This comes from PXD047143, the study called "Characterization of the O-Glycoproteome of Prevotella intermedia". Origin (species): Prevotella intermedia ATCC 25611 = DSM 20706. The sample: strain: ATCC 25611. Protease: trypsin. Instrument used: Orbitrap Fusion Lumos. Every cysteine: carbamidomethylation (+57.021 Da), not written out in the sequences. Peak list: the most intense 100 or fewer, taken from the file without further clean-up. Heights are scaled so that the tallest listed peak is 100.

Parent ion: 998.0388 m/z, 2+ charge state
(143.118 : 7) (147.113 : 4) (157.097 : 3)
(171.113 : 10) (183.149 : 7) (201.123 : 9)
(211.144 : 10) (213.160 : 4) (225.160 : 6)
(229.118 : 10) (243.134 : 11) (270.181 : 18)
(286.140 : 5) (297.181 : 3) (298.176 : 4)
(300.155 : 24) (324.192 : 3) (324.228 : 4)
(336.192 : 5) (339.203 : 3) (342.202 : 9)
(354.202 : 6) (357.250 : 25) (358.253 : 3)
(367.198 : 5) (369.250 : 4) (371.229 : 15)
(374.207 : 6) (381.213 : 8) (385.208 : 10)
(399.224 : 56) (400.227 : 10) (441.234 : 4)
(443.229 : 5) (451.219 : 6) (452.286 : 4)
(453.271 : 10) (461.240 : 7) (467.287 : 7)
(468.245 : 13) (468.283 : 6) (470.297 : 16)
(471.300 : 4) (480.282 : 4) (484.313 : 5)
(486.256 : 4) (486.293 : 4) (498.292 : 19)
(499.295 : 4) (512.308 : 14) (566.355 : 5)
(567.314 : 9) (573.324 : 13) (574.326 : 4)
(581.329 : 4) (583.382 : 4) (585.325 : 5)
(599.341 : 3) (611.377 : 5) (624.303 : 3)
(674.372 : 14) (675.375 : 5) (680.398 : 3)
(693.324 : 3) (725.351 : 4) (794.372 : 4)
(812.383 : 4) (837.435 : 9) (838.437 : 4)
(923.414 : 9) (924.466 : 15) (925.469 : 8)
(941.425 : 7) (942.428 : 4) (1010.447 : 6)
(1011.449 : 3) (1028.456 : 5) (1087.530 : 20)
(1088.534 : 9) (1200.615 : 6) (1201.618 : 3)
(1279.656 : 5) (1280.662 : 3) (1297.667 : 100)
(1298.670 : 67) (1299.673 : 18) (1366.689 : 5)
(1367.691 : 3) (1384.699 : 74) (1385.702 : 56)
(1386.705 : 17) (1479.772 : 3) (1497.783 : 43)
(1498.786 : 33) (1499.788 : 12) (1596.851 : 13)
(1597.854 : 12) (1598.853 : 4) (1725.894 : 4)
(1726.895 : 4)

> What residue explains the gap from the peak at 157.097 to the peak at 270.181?
Observed difference: 113.084. Matching residue: leucine or isoleucine (L/I). Residue mass: 113.084.

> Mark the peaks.
y(1) +K (147.113); y(3) +PI (357.250); y(4) +E (486.293); y(5) +S (573.324); y(6) +T (674.372); y(7) +Y (837.435); y(8) +S (924.466); y(9) +Y (1087.530); y(10) +I (1200.615); y(11) +P (1297.667); y(12) +S (1384.699); y(13) +L (1497.783); y(14) +V (1596.851); y(15) +E (1725.894); b(2) +VG (157.097); b(3) +I (270.181); b(4) +E (399.224); b(5) +V (498.292); b(6) +L (611.377); y(4)-H2O (468.283); y(11)-H2O (1279.656); y(12)-H2O (1366.689); y(13)-H2O (1479.772); b(4)-H2O (381.213); b(5)-H2O (480.282); b(7)-H2O (680.398); a(4) (371.229); a(5) (470.297); a(6) (583.382); int GI-CO (143.118); int GI (171.113); int PI-CO (183.149); int LS (201.123); int PI (211.144); int VL (213.160); int EV (229.118); int IE (243.134); int LSP (298.176); int GIE (300.155); int IEV-H2O (324.192); int IEV (342.202); int PIY (374.207); int SPIY (461.240); int PIYSY (624.303); int PIYSYT (725.351); y(3) 13C (358.253); b(4) 13C (400.227); a(5) 13C (471.300); b(5) 13C (499.295); y(5) 13C (574.326); y(6) 13C (675.375); y(7) 13C (838.437); y(8) 13C (925.469); y(9) 13C (1088.534); y(10) 13C (1201.618); y(11)-H2O 13C (1280.662); y(11) 13C (1298.670); y(11) 13C2 (1299.673); y(12)-H2O 13C (1367.691); y(12) 13C (1385.702); y(12) 13C2 (1386.705); y(13) 13C (1498.786); y(13) 13C2 (1499.788); y(14) 13C (1597.854); y(14) 13C2 (1598.853); y(15) 13C (1726.895)

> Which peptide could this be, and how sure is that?
VGIEVLSPIYSYTSEPIK, very strong

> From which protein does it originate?
Uncharacterized protein (CTM46_04825, A0A2D3LJU3), residues 100 to 117 (shared; other genes: 8).

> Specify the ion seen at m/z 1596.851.
The ion at m/z 1596.851 is y(14), corresponding to the last 14 residues (VLSPIYSYTSEPIK), charge 1+.